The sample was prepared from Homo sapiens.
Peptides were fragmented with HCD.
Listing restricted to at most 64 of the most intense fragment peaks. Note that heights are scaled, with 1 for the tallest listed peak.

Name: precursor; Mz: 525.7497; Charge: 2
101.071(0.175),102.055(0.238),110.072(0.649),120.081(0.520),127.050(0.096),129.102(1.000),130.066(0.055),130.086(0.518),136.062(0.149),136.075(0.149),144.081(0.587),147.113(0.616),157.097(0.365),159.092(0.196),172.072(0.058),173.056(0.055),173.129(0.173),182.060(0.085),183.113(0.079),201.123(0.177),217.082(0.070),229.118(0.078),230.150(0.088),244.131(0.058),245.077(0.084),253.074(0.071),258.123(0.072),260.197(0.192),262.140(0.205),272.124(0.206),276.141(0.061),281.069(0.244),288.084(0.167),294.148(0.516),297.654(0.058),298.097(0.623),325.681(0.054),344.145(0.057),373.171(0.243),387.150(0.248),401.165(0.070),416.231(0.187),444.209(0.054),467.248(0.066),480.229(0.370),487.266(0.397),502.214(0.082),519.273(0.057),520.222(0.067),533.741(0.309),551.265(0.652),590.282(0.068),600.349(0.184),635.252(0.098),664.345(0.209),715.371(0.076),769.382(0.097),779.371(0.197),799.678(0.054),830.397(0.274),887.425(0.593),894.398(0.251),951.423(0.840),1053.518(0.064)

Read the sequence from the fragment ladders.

The neutral mass of the precursor (m/z 525.7497, 2+) is 1049.485 Da.

From the C-terminus, the y series, with water plus one proton (19.018) as its origin:
y1 147.113: +128.095 = K
y2 294.148: +147.035 = M(+15.99)
y3 480.229: +186.081 = W
y4 551.265: +71.036 = A
y5 664.345: +113.080 = L/I
y6 779.371: +115.026 = D
y7 894.398: +115.027 = D
y8 951.423: +57.025 = G
Remaining mass between the last y ion and MH+: 99.07 = V

For the b series, read from the N-terminus and start from a proton (1.007):
b ion 157.097: +156.090 = tentatively R, or G + V, order unknown
b ion 272.124: +115.027 = D
b ion 387.150: +115.026 = D

The matched peptide is VGDDIAWM[Oxidation]K, calculated mass 1049.485 Da. Caveat: nothing in these steps tells L from I.

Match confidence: secure, 99%
Identified fragments: {"a2": 129.102, "y1-NH3": 130.086, "y1": 147.113, "b2": 157.097, "imm. W": 159.092, "internal GD": 173.056, "internal DI-CO": 201.123, "internal DI": 229.118, "y2-CH4SO": 230.150, "a3": 244.131, "internal AW": 258.123, "b3": 272.124, "y4^2": 276.141, "internal GDD": 288.084, "y2": 294.148, "internal DDI": 344.145, "b4": 387.150, "internal GDDI": 401.165, "y3-CH4SO": 416.231, "y3": 480.229, "y4-CH4SO": 487.266, "y4": 551.265, "y5-CH4SO": 600.349, "y5": 664.345, "y6": 779.371, "y8-CH4SO": 887.425, "y7": 894.398, "y8": 951.423}